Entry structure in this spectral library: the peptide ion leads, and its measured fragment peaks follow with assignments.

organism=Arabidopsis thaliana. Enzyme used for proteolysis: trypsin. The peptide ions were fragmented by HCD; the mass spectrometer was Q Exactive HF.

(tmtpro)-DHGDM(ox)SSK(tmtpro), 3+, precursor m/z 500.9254
(451.32 100) <y1>,
(365.18 98) <b4++>,
(294.69 87),
(110.07 78) <H immonium>,
(420.24 64) <b1>,
(588.38 46),
(538.35 46) <y2>,
(279.15 39) <b2++>,
(625.38 35) <y3>,
(843.41 32),
(842.41 32),
(265.16 27),
(392.75 23),
(305.21 21) <intact tag>,
(841.41 21),
(169.13 20),
(175.12 20),
(230.17 19),
(840.40 19),
(188.10 16),
(729.35 15) <b4>,
(388.29 15),
(406.70 15),
(557.30 14) <b2>,
(307.66 14) <b3++>,
(171.08 14),
(784.50 11),
(529.31 11) <a2>,
(329.19 11),
(136.08 11),
(708.42 10) <y4-CH4SO>,
(216.10 10),
(143.08 9),
(344.23 9),
(349.22 9),
(839.40 9),
(687.45 9),
(197.13 7),
(356.17 7) <b4-H2O++>,
(351.18 7)
Reliability: firm

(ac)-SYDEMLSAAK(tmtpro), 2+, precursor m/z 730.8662
(408.14 100) <b3>,
(451.32 55) <y1>,
(245.08 50) <internal-DE>,
(522.36 49) <y2>,
(279.10 46) <internal-YD>,
(537.18 45) <b4>,
(680.42 39) <y4>,
(136.08 39) <Y immonium>,
(593.39 23) <y3>,
(275.10 21) <b2-H2O>,
(183.15 18),
(623.39 17),
(230.17 16),
(211.14 16),
(622.38 13),
(305.21 12) <intact tag>,
(390.13 12) <b3-H2O>,
(414.13 12),
(413.13 11),
(713.45 11),
(793.51 11) <y5>,
(293.11 10) <b2>,
(519.17 10) <b4-H2O>,
(102.06 8) <a1>,
(388.29 7),
(380.15 7) <a3>,
(722.45 7),
(169.13 6),
(120.08 6),
(1021.52 5),
(434.25 5),
(175.12 5),
(663.37 5),
(703.43 4),
(668.22 4) <b5>,
(376.12 4) <internal-DEM>,
(527.21 4),
(934.61 4),
(251.10 4) <internal-YD-CO>,
(368.13 4)
Reliability: firm